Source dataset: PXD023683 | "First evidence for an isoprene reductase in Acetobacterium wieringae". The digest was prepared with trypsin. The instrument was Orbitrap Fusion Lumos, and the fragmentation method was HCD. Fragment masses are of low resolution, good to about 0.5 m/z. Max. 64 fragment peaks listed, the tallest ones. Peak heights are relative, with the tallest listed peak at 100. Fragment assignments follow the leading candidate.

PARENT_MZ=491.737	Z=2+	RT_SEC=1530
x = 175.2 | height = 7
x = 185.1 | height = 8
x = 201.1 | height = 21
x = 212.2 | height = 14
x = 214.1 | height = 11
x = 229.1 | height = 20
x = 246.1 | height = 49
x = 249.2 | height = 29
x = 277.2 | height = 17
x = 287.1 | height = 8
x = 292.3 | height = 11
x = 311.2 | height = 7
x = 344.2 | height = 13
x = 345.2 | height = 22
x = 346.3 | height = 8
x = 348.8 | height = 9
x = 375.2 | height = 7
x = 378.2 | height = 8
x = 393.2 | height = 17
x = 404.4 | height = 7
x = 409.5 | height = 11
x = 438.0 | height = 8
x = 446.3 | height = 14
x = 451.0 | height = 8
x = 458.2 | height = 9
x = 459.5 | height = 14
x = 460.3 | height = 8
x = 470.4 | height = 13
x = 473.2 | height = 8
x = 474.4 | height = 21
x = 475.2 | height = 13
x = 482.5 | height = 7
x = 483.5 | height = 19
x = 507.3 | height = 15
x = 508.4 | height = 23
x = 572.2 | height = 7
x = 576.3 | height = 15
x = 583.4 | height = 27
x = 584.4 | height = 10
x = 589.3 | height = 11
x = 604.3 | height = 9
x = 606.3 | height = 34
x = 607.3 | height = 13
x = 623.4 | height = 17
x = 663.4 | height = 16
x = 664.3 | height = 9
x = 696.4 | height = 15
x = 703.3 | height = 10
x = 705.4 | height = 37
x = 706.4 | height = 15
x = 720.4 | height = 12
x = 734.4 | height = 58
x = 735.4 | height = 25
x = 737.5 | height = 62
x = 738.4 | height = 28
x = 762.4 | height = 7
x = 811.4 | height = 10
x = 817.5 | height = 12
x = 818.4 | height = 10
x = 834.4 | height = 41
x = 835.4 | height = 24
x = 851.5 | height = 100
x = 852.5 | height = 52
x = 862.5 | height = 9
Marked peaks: y3 +VVK 345.2, y4 +Y 508.4, y5 +D 623.4, y6 +N 737.5, y7 +N 851.5, y5-NH3 606.3, y7-NH3 834.4, b2-NH3 229.1, b2 or y2 246.1, y6-NH3 or b6-NH3 720.4, y5-NH3 iso1 607.3, y6 iso1 738.4, y7-NH3 iso1 835.4, y7 iso1 852.5
Call: MNNDYVVK
Est. probability: 0.99
PTMs: none; Chemical formula: C42H67N11O14S; Monoisotopic mass: 981.4590 Da